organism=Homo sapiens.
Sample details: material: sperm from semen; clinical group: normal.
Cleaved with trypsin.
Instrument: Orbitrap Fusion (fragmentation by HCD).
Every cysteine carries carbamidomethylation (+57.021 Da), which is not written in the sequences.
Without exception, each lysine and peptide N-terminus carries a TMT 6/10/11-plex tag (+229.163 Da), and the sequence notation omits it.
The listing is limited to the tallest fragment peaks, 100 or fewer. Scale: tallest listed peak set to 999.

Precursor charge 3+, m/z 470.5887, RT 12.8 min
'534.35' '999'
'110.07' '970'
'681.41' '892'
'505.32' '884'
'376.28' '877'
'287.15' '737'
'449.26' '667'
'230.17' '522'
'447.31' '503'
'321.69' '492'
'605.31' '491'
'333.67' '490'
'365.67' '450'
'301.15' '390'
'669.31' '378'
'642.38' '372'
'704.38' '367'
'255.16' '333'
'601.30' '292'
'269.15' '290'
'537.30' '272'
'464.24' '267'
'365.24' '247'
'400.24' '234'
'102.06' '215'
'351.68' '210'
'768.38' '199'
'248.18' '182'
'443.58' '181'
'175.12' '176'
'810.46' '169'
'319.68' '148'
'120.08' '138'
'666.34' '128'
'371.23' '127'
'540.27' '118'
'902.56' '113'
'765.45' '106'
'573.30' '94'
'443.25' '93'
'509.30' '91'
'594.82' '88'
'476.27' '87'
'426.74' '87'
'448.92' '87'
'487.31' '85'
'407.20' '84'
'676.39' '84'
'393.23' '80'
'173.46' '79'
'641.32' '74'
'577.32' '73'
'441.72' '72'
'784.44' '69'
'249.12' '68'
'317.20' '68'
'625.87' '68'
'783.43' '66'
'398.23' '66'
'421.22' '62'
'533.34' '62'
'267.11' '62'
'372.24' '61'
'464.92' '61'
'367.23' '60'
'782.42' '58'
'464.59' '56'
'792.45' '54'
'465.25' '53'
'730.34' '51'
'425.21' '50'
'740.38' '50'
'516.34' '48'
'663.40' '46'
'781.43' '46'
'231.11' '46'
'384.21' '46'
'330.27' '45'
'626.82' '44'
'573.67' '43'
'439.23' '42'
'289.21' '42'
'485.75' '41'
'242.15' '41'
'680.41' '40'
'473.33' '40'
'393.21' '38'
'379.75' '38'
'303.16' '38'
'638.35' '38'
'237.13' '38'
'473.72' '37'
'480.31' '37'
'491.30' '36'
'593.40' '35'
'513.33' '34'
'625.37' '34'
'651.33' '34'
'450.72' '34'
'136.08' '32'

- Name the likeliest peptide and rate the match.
  #1 YM(+15.99)EVHEK, probability 0.99

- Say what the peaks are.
  110.07 [H immonium], 505.32 [y2], 376.28 [y1], 449.26 [precursor-CH4SO³⁺], 230.17 [intact tag], 321.69 [y3²⁺], 605.31 [b3-CH4SO], 669.31 [b3], 642.38 [y3], 704.38 [b4-CH4SO], 365.24 [a1], 102.06 [E immonium], 768.38 [b4], 371.23 [y4²⁺], 540.27 [b2], 476.27 [b2-CH4SO], 426.74 [y5-H2O²⁺], 487.31 [y2-H2O], 393.23 [b1], 641.32 [a3], 464.92 [precursor-H2O³⁺ 13C], 464.59 [precursor-H2O³⁺], 740.38 [a4], 136.08 [Y immonium]

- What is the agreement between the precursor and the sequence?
  The calculated m/z is 470.5882, so the error is +1.2 ppm.

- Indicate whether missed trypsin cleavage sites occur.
  Zero.